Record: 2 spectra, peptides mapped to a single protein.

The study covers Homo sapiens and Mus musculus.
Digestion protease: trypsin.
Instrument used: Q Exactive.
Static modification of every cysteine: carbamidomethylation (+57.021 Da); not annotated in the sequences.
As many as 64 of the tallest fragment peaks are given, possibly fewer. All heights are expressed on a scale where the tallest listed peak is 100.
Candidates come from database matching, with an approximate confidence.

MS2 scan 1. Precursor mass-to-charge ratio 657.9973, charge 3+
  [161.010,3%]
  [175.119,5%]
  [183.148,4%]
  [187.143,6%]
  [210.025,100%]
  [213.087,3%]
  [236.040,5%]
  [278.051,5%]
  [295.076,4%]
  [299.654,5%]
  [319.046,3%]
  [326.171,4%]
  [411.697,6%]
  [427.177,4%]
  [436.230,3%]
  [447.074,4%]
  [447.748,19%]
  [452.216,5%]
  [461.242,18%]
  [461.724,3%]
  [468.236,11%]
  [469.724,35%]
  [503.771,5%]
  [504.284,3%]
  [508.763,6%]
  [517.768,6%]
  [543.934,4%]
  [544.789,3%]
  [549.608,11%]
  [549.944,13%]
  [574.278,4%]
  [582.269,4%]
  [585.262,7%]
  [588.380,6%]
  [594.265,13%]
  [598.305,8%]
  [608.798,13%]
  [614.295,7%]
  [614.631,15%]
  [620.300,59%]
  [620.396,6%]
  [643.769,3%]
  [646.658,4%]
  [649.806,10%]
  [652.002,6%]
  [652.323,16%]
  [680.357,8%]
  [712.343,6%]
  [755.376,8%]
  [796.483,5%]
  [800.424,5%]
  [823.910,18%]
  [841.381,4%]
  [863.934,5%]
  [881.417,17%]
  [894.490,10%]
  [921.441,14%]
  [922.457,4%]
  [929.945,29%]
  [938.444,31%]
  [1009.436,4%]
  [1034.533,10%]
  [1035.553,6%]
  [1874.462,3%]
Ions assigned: 620.300 is y16+++; 469.724 is y8++; 938.444 is y8; 929.945 is y16++; 461.242 is y4; 823.910 is y14++; 881.417 is y15++; 652.323 is p-NH3+++; 921.441 is y16-NH3++; 549.944 is y14+++ M+1; 549.608 is y14+++; 468.236 is b8++; 1034.533 is b9; 598.305 is y5; 755.376 is y13++; 712.343 is y6; 508.763 is b9-H2O++; 517.768 is b9++; 652.002 is p-H2O+++; 175.119 is y1; 299.654 is y5++; 183.148 is a2; 326.171 is b3; 841.381 is y7
Candidates: {"IPDHQRTSVPENHAQSR": "firm"}

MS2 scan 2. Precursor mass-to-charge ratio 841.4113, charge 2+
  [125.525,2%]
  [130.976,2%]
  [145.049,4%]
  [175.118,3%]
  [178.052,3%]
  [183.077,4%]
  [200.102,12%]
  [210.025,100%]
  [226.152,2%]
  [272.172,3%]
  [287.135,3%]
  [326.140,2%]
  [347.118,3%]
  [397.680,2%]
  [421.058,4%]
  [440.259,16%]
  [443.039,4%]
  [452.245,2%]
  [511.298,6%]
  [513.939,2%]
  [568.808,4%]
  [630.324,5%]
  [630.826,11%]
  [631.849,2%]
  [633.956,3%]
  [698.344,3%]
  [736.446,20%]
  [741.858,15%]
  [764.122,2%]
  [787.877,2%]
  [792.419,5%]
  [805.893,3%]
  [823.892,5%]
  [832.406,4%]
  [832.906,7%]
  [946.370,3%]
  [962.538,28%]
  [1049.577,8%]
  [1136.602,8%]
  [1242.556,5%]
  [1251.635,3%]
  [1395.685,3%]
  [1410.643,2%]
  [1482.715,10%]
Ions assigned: 962.538 is y9; 736.446 is y7; 440.259 is y4; 741.858 is y15++; 200.102 is b2; 1482.715 is y15; 1049.577 is y10; 1136.602 is y11; 832.906 is p-NH3++; 511.298 is y5; 1242.556 is b13; 183.077 is b2-NH3; 568.808 is y11++; 832.406 is p-H2O++; 698.344 is y14++; 1251.635 is y12; 175.118 is y1; 272.172 is y2; 347.118 is int. SGSD; 287.135 is b3; 946.370 is b10; 805.893 is y16++; 1395.685 is y14; 1410.643 is b15; 226.152 is int. PK
Candidates: {"AQSGSDSSPEPKAPAPR": "firm"}

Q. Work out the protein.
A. Serine/arginine repetitive matrix protein 2 (SRRM2, Q9UQ35, Homo sapiens).